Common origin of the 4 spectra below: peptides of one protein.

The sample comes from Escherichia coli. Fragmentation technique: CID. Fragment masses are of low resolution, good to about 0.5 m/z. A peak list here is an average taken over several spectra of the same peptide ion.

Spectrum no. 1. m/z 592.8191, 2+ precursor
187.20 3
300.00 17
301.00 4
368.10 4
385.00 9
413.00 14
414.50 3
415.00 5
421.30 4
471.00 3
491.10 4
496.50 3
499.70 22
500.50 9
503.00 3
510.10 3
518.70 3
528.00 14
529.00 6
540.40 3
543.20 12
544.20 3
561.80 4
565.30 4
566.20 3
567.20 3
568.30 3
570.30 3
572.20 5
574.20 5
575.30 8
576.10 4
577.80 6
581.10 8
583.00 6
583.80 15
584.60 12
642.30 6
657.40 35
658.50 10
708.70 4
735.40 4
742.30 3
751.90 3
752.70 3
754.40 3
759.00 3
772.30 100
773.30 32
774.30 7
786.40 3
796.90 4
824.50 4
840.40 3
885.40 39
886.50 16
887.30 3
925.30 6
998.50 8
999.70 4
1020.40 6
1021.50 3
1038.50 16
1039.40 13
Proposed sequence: GELIDGGPWLK - 99%
Assigned peaks: [(300.00, "b3"), (385.00, "a4"), (413.00, "b4"), (499.70, "y9++"), (510.10, "b5-H2O"), (528.00, "b5"), (529.00, "b5 M+1"), (543.20, "y4"), (544.20, "y4 M+1"), (583.80, "precursor-H2O++"), (642.30, "b7"), (657.40, "y6"), (658.50, "y6 M+1"), (754.40, "y7-H2O"), (772.30, "y7"), (773.30, "y7 M+1"), (885.40, "y8"), (886.50, "y8 M+1"), (925.30, "b9"), (998.50, "y9"), (1020.40, "b10-H2O"), (1021.50, "b10-H2O M+1"), (1038.50, "b10"), (1039.40, "b10 M+1")]

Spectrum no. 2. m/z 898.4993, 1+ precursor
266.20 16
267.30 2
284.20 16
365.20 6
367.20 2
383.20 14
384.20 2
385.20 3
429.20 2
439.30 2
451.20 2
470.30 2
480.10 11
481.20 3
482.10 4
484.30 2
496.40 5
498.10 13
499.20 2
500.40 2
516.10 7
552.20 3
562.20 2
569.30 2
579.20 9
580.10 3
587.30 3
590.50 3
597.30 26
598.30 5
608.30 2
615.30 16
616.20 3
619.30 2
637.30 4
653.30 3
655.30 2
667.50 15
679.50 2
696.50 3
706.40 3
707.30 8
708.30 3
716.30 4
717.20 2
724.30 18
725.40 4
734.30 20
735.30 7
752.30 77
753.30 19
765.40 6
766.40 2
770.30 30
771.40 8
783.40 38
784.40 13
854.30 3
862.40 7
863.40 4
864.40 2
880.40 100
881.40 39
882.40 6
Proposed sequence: DSVTLVHK - 99%
Assigned peaks: [(284.20, "y2"), (383.20, "y3"), (384.20, "y3 M+1"), (498.10, "b5-H2O"), (499.20, "b5-H2O M+1"), (579.20, "y5-H2O"), (580.10, "y5-H2O M+1"), (597.30, "b6-H2O or y5"), (615.30, "b6"), (616.20, "b6 M+1"), (724.30, "a7"), (734.30, "b7-H2O"), (735.30, "b7-H2O M+1"), (752.30, "b7"), (753.30, "b7 M+1"), (783.40, "y7"), (784.40, "y7 M+1"), (880.40, "precursor-H2O")]

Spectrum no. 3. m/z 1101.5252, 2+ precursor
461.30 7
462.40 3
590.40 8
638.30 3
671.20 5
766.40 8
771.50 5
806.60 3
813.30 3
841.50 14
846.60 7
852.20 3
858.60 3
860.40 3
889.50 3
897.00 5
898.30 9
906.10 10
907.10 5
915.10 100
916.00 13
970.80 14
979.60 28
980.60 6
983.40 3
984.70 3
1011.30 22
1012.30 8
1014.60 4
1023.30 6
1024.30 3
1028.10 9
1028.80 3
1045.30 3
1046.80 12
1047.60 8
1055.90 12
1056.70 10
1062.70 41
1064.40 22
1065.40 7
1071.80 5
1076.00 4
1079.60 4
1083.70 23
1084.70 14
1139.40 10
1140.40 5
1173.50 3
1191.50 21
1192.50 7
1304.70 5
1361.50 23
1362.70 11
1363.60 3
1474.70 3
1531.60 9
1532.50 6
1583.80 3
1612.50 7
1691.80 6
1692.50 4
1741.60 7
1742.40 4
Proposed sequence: FPEHC[Carbamidomethyl]GIGIKPC[Carbamidomethyl]SEEGTKR - 99%
Assigned peaks: [(461.30, "y4"), (462.40, "y4 M+1"), (590.40, "y5"), (671.20, "b5"), (766.40, "y14++"), (813.30, "a7"), (841.50, "b7"), (846.60, "y15++"), (898.30, "b8"), (906.10, "y16-H2O++"), (915.10, "y16++"), (979.60, "y17++"), (983.40, "a9"), (1011.30, "b9"), (1012.30, "b9 M+1"), (1028.10, "y18++"), (1045.30, "y9-H2O"), (1139.40, "b10"), (1140.40, "b10 M+1"), (1173.50, "y10-H2O"), (1191.50, "y10"), (1192.50, "y10 M+1"), (1304.70, "y11"), (1361.50, "y12"), (1362.70, "y12 M+1"), (1474.70, "y13"), (1531.60, "y14"), (1532.50, "y14 M+1"), (1612.50, "b14"), (1691.80, "y15"), (1741.60, "b15"), (1742.40, "b15 M+1")]

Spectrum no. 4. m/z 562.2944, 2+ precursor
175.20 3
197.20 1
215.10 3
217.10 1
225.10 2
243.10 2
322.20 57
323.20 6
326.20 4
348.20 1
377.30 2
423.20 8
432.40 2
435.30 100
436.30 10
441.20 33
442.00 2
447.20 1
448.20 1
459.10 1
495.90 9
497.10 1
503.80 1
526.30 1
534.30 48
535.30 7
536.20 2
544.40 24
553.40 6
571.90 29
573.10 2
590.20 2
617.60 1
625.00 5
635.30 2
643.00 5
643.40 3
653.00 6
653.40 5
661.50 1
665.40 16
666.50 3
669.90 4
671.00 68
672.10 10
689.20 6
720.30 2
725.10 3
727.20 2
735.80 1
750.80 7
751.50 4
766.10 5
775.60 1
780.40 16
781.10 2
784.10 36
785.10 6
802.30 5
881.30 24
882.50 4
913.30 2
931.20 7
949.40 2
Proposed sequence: ELTDMVIFR - 99%
Assigned peaks: [(175.20, "y1"), (215.10, "a2"), (243.10, "b2"), (322.20, "y2"), (326.20, "b3-H2O"), (435.30, "y3"), (436.30, "y3 M+1"), (441.20, "y7++ or b4-H2O"), (534.30, "y4"), (535.30, "y4 M+1"), (553.40, "precursor-H2O++"), (590.20, "b5"), (665.40, "y5"), (666.50, "y5 M+1"), (689.20, "b6"), (780.40, "y6"), (802.30, "b7"), (881.30, "y7")]

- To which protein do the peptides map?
  Isocitrate dehydrogenase [NADP] (icd, P08200).

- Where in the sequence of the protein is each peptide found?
  ELTDMVIFR (145-153), FPEHCGIGIKPCSEEGTKR (190-208), DSVTLVHK (223-230), GELIDGGPWLK (255-265).

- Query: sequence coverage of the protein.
  Coverage: 47 of 416 residues, 11%.